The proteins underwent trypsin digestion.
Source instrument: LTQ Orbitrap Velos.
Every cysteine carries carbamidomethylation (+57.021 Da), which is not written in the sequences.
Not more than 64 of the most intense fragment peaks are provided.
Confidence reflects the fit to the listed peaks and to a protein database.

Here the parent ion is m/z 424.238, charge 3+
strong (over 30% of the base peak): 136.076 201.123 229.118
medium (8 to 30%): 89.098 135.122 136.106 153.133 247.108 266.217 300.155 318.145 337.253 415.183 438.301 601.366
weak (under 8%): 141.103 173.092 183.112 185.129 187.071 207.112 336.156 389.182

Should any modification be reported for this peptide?
Yes, report a heavy SILAC label on K12.

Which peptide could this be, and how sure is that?
DLADLAAYTALK(+6.02)
Assignment confidence: near certain

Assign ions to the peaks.
y1 (153.13) | y2 (266.22) | y3 (337.25) | y4 (438.30) | y5 (601.37) | b2 (229.12) | b3 (300.16) | b4 (415.18) | y1-18 (135.12) | y1-17 (136.11) | a2 (201.12) | int TA (173.09) | int LA (185.13) | int AD (187.07) | int AYT-18 (318.15) | int AYT (336.16) | immonium Y (136.08)

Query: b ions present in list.
b2, b3 and b4.

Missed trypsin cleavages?
No site was missed.